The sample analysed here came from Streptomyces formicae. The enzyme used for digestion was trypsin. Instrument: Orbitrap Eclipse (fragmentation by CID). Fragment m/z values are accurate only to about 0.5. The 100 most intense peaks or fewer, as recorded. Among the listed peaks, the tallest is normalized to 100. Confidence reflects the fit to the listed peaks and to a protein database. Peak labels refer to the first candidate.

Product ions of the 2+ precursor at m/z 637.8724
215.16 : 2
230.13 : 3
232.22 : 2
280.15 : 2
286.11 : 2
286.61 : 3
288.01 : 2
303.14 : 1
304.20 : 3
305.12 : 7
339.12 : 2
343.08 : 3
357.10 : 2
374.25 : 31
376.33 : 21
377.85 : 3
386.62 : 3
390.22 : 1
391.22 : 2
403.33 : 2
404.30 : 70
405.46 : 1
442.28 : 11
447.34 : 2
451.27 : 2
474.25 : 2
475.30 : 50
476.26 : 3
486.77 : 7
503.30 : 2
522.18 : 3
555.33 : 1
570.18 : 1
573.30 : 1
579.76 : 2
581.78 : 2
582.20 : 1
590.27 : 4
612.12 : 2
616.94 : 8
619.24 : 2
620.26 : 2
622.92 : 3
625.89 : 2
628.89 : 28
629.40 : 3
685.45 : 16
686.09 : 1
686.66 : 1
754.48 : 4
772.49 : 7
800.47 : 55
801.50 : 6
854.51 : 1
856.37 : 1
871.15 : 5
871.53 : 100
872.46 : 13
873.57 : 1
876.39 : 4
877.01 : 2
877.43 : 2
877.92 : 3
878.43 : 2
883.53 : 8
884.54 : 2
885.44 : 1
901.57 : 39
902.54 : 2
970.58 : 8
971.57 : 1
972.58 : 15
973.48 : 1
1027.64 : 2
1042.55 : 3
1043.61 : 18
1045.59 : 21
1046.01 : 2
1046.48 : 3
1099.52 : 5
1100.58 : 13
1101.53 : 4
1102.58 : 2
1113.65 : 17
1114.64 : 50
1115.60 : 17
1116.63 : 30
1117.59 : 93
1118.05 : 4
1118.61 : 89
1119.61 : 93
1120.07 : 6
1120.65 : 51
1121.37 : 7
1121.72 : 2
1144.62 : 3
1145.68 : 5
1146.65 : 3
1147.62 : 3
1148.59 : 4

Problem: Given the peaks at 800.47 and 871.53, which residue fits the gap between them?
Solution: The gap amounts to 71.06; the matching residue is alanine (A) at residue mass 71.04.

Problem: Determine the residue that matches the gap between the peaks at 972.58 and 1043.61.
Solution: Spacing 71.03 -> alanine (A), residue mass 71.04.

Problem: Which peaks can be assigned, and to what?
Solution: 374.25 y4 | 590.27 y6 | 800.47 y8 | 871.53 y9 | 404.30 b1 | 475.30 b2 | 685.45 b4 | 772.49 b5 | 901.57 b6 | 972.58 b7 | 1043.61 b8 | 1100.58 b9 | 215.16 y2-NH3 | 357.10 y4-NH3 | 754.48 b5-H2O | 883.53 b6-H2O | 376.33 a1 | 447.34 a2 | 628.89 p-H2O²⁺ | 405.46 b1 13C | 476.26 b2 13C | 801.50 y8 13C | 872.46 y9 13C | 884.54 b6-H2O 13C | 902.54 b6 13C | 973.48 b7 13C | 1101.53 b9 13C

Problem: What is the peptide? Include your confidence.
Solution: (+304.21)-VAPISEAAGR
Confidence: very strong

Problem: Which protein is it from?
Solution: DNA-directed RNA polymerase subunit beta' (rpoC, A0A291QEE4), residues 1038 to 1047.